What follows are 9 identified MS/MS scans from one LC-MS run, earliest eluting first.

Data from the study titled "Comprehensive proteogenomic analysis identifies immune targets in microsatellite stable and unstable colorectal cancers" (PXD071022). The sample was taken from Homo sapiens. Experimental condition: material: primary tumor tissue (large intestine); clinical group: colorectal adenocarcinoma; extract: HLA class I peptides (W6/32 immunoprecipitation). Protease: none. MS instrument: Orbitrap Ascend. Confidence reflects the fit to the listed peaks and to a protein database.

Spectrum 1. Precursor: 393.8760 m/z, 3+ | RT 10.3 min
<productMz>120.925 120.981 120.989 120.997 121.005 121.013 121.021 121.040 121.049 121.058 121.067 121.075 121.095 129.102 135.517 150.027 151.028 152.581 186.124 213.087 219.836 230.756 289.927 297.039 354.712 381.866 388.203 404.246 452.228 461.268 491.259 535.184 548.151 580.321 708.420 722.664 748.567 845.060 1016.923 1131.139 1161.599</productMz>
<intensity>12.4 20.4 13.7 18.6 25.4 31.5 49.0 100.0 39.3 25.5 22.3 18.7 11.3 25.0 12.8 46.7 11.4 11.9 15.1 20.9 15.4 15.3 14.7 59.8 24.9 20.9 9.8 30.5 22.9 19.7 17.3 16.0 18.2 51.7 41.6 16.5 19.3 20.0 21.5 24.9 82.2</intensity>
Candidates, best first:
1. EENVKKNRY (0.99)
PTMs: none; Bond coverage: 5 of 8; Taxon: Homo sapiens; Measured neutral mass: 1178.606 Da
Annotation:
y3: 452.228
y4: 580.321
y5: 708.420
y5^2: 354.712
y6^2: 404.246
y7^2: 461.268
b8-NH3^2: 491.259
parent-NH3^3: 388.203

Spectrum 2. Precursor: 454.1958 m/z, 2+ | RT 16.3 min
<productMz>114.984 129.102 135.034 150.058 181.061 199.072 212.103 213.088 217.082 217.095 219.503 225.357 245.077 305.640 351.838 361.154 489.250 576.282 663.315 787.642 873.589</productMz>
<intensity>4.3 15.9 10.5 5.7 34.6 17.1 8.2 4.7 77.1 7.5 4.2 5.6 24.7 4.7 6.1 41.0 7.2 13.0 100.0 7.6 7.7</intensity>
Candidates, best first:
1. DESSKPNM (0.99)
PTMs: none; Bond coverage: 5 of 7; Taxon: Homo sapiens; Measured neutral mass: 906.377 Da
Annotation:
y1: 150.058
y3: 361.154
y4: 489.250
y5: 576.282
y6: 663.315
b2: 245.077
a2: 217.082
int(PN): 212.103

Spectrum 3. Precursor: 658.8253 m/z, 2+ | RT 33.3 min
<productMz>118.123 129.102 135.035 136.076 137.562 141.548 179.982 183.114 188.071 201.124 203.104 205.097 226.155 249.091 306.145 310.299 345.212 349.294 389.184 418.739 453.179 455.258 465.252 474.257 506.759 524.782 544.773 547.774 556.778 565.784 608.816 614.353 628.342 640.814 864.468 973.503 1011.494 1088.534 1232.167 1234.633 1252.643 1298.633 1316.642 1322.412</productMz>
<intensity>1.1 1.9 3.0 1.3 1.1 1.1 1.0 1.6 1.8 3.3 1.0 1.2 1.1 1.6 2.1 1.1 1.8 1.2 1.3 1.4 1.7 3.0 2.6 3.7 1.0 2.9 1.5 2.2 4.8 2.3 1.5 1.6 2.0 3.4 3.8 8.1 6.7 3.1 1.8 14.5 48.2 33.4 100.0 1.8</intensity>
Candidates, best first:
1. EVDKRVHM(+15.99)TW (0.90)
PTMs: oxidation on M8; Bond coverage: 6 of 9; Taxon: Homo sapiens; Measured neutral mass: 1315.636 Da
Annotation:
y1: 205.097
y2: 306.145
y3: 453.179
y7: 973.503
y8: 1088.534
y8^2: 544.773
b5: 628.342
b7: 864.468
b9^2: 556.778
y3-CH4SO: 389.184
b9-H2O^2: 547.774
a2: 201.124
parent: 1316.642

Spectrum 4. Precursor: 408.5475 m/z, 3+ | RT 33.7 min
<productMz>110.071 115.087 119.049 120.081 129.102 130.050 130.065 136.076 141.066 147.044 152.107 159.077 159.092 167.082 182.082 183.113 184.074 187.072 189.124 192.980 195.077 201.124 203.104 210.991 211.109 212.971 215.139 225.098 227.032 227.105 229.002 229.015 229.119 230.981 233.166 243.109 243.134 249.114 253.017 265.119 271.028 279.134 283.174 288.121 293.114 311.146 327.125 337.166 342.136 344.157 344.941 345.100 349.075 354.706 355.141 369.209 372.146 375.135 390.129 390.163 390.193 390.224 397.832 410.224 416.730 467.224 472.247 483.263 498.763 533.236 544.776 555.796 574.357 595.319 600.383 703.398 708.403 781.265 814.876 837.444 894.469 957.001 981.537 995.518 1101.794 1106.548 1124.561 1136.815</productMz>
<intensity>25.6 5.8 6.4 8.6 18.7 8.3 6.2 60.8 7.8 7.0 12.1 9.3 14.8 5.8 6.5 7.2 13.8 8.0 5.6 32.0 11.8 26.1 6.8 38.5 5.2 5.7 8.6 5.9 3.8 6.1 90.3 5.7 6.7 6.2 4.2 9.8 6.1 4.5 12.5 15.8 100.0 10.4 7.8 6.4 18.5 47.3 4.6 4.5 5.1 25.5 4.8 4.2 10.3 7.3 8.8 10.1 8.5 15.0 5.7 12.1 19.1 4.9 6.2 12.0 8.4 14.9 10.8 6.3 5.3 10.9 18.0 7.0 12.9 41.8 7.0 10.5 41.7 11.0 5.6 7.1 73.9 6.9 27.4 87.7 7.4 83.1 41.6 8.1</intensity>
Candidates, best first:
1. VETGEIKREY (0.99)
PTMs: none; Bond coverage: 8 of 9; Taxon: Homo sapiens; Measured neutral mass: 1222.621 Da
Annotation:
y1: 182.082
y3: 467.224
y4: 595.319
y5: 708.403
y5^2: 354.706
y6: 837.444
y7: 894.469
y8: 995.518
y9: 1124.561
b2: 229.119
y2-H2O: 293.114
y6-H2O^2: 410.224
y9-H2O: 1106.548
b2-H2O: 211.109
a2: 201.124
int(ETG): 288.121
imm(Y): 136.076

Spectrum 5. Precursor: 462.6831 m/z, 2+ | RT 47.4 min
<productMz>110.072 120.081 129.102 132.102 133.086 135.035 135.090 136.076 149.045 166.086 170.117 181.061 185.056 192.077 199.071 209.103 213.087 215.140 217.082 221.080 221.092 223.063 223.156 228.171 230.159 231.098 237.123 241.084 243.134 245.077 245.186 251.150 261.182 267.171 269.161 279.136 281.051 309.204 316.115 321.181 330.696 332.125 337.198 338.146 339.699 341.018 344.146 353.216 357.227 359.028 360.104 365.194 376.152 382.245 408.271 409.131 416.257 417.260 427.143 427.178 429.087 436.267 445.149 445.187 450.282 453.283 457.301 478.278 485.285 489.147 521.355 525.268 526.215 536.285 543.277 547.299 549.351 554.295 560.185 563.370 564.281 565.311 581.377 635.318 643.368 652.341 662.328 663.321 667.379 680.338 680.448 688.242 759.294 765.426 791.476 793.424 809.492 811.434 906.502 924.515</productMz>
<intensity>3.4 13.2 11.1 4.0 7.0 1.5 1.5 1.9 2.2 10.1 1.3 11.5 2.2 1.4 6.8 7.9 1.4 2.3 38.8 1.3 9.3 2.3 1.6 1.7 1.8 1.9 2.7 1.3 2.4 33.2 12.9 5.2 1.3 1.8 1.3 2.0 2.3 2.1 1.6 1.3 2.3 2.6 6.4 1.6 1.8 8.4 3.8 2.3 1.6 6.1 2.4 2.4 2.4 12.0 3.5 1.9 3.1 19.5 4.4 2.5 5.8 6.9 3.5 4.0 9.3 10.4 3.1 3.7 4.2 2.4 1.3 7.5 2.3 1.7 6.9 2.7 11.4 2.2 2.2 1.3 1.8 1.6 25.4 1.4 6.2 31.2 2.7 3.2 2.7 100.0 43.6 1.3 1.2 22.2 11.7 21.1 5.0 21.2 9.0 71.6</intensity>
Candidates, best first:
1. DEDEAQAF (0.90)
PTMs: none; Bond coverage: 6 of 7; Taxon: Homo sapiens; Measured neutral mass: 923.352 Da
Annotation:
y1: 166.086
y2: 237.123
b2: 245.077
b3: 360.104
b4: 489.147
b5: 560.185
b6: 688.242
a2: 217.082
imm(F): 120.081
Further peaks fit a co-eluting peptide: DEVKAHLL (2+), giving y1 132.102, y2 245.186, b3 344.146, y3 382.245, y4 453.283, b5 543.277, y5 581.377, b6 680.338, y6 680.448, b7 793.424, y7 809.492

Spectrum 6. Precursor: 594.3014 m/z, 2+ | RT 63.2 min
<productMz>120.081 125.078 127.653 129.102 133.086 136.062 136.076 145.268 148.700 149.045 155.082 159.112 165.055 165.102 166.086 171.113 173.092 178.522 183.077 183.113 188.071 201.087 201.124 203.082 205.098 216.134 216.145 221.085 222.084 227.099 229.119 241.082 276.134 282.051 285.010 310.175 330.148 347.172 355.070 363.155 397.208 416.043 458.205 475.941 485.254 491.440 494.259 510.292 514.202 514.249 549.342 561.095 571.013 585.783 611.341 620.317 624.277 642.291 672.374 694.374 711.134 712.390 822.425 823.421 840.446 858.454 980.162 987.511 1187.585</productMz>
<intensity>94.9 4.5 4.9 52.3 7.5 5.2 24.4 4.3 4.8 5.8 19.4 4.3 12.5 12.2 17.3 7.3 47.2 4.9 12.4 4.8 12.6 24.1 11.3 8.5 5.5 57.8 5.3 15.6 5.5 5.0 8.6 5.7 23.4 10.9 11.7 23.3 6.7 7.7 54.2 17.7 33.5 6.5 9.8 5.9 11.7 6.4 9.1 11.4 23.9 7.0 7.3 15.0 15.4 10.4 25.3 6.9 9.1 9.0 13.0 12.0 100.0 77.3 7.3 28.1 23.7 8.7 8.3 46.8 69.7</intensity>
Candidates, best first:
1. EAFQTTISKY (0.99)
PTMs: none; Bond coverage: 7 of 9; Taxon: Homo sapiens; Measured neutral mass: 1186.588 Da
Annotation:
y2: 310.175
y3: 397.208
y4: 510.292
y5: 611.341
y6: 712.390
y7: 840.446
y8: 987.511
y8^2: 494.259
b2: 201.087
y6-H2O: 694.374
y7-H2O: 822.425
y7-NH3: 823.421
y8-H2O^2: 485.254
b2-H2O: 183.077
b3-H2O: 330.148
b4-H2O: 458.205
a2: 173.092
parent-NH3^2: 585.783
int(IS-H2O): 183.113
int(IS): 201.124
int(SK): 216.134
int(FQ): 276.134
int(AFQ): 347.172
imm(F): 120.081
imm(Y): 136.076

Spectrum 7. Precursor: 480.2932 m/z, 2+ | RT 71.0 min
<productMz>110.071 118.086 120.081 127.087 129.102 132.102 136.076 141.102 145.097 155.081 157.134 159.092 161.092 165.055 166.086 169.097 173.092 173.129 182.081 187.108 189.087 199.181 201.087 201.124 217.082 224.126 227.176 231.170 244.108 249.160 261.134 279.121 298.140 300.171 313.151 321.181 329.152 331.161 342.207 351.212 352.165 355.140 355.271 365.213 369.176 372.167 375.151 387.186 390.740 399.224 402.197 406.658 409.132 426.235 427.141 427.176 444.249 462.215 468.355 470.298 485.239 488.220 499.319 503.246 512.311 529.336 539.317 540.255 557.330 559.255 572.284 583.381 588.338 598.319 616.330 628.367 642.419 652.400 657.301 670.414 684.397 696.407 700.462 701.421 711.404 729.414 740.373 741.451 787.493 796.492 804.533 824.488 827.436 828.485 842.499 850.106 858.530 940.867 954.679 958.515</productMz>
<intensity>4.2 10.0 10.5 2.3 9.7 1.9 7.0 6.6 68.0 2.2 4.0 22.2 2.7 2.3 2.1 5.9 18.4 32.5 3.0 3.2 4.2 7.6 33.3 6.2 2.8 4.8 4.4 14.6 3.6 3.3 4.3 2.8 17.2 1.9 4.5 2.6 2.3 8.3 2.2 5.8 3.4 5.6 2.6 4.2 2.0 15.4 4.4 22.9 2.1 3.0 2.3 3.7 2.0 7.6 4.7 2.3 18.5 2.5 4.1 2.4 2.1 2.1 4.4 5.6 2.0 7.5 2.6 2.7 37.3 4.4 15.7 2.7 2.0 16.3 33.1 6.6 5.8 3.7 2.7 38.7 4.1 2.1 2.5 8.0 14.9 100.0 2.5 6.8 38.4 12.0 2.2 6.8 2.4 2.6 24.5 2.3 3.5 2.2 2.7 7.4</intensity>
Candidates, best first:
1. TASDKILIV (0.99)
PTMs: none; Bond coverage: 8 of 8; Taxon: Homo sapiens; Measured neutral mass: 958.572 Da
Annotation:
y1: 118.086
y2: 231.170
y6: 700.462
y7: 787.493
y8: 858.530
b2: 173.092
b4: 375.151
b5: 503.246
b6: 616.330
b7: 729.414
b7^2: 365.213
b8: 842.499
b2-H2O: 155.081
b5-H2O: 485.239
b6-H2O: 598.319
b7-H2O: 711.404
b8-H2O: 824.488
a2: 145.097
a6: 588.338
a7: 701.421
int(IL-CO): 199.181
int(IL): 227.176
int(SDK-H2O): 313.151
int(SDK): 331.161
int(KIL): 355.271
int(ASDK): 402.197
int(SDKI): 444.249
int(KILI): 468.355
int(DKIL): 470.298

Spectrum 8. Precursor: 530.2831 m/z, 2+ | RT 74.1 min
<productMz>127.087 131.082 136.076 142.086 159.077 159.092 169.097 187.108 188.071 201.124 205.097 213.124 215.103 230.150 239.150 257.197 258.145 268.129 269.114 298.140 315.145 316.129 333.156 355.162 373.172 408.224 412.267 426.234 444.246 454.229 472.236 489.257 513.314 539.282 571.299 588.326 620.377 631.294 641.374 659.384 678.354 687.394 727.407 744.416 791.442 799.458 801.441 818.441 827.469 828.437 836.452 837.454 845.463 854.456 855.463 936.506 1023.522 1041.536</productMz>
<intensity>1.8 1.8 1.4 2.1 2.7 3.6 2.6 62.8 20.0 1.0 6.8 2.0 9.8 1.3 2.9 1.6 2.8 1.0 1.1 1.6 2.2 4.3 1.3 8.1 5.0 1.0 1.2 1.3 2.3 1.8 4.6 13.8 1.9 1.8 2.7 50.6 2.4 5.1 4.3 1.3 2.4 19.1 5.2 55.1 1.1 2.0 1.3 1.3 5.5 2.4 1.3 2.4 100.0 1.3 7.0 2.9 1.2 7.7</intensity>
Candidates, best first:
1. DVTGVVRQW (0.99)
PTMs: none; Bond coverage: 7 of 8; Taxon: Homo sapiens; Measured neutral mass: 1058.552 Da
Annotation:
y1: 205.097
y2: 333.156
y3: 489.257
y4: 588.326
y5: 687.394
y6: 744.416
y7: 845.463
b2: 215.103
b4: 373.172
b5: 472.236
b7: 727.407
b8: 855.463
y2-H2O: 315.145
y2-NH3: 316.129
y7-NH3: 828.437
b3-H2O: 298.140
b4-H2O: 355.162
b5-H2O: 454.229
b8-H2O: 837.454
a2: 187.108
a5: 444.246
a8: 827.469
int(TG-CO): 131.082
int(TG): 159.077
int(VT): 201.124
int(VTG): 258.145
int(GVVR): 412.267
imm(W): 159.092

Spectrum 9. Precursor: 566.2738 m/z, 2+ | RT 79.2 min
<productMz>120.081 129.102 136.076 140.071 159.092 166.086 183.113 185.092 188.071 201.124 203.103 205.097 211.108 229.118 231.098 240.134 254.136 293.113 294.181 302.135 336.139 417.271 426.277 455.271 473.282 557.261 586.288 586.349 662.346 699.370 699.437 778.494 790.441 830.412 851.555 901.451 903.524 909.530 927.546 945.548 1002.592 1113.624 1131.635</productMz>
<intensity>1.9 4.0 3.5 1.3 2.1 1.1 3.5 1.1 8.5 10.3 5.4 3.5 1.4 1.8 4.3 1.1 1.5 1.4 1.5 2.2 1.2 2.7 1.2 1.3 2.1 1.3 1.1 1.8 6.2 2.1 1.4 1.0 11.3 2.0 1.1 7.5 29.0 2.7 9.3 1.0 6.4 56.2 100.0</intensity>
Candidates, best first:
1. TEAMLYEKF (0.90)
PTMs: none; Bond coverage: 6 of 8; Measured neutral mass: 1130.533 Da
Annotation:
y1: 166.086
y2: 294.181
y4: 586.288
y5: 699.370
y6: 830.412
y7: 901.451
b2: 231.098
b3: 302.135
a2: 203.103
imm(F): 120.081
imm(Y): 136.076
Further peaks fit a co-eluting peptide: EVLKRLGMW (2+), giving y1 205.097, b2 229.118, y2 336.139, y5 662.346, y6 790.441, y7 903.524, b8 927.546, y8 1002.592